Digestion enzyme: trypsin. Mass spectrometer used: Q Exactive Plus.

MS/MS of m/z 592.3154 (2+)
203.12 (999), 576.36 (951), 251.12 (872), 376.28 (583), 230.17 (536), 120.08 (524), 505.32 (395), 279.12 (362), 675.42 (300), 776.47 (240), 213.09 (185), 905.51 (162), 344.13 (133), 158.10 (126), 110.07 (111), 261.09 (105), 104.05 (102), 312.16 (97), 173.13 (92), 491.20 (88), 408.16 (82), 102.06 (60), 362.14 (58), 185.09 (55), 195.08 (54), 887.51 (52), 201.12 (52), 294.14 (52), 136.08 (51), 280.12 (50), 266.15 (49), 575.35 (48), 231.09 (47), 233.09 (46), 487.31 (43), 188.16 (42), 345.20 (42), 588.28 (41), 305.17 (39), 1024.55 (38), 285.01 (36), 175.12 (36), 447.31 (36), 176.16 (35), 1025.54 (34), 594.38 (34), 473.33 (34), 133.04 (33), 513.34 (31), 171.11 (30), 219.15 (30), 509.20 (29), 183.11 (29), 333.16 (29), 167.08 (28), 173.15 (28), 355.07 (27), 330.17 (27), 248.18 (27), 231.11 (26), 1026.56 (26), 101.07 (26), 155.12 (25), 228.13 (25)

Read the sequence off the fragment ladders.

With a charge of 2+, the precursor at m/z 592.3154 amounts to 1182.616 Da as a neutral molecule.

The y ladder begins at 19.018 (water plus a proton) and is read from the C-terminus:
y1 376.28: +357.26 = K(+229.16)
y2 505.32: +129.04 = E
y3 576.36: +71.04 = A
y4 675.42: +99.06 = V
y5 776.47: +101.05 = T
y6 905.51: +129.04 = E
How far from the last y ion to MH+? 278.11 = a gap consistent with F + M

Take a proton (1.007) as the start and read the b series from the N-terminus:
b2 279.12: +278.11 = a gap consistent with F + M
b3 408.16: +129.04 = E
b4 509.20: +101.04 = T

Putting the steps together: [gap 278.11]ETVAEK(tmt). This is not a full sequence.

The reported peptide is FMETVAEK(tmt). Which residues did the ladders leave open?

278.11: FM, 278.109 by calculation
The whole peptide comes to 1182.616 Da, against 1182.616 measured.

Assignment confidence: 0.99
Peak labels:
| m/z | ion |
|---|---|
| 102.06 | E immonium |
| 104.05 | M immonium |
| 120.08 | F immonium |
| 171.11 | VA internal |
| 173.13 | TV-CO internal |
| 183.11 | TV-H2O internal |
| 201.12 | TV internal |
| 230.17 | cleaved tag |
| 233.09 | ME-CO internal |
| 251.12 | a(2) |
| 261.09 | ME internal |
| 279.12 | b(2) |
| 344.13 | MET-H2O internal |
| 362.14 | MET internal |
| 376.28 | y(1) |
| 408.16 | b(3) |
| 487.31 | y(2)-H2O |
| 491.20 | b(4)-H2O |
| 505.32 | y(2) |
| 509.20 | b(4) |
| 576.36 | y(3) |
| 675.42 | y(4) |
| 776.47 | y(5) |
| 887.51 | y(6)-H2O |
| 905.51 | y(6) |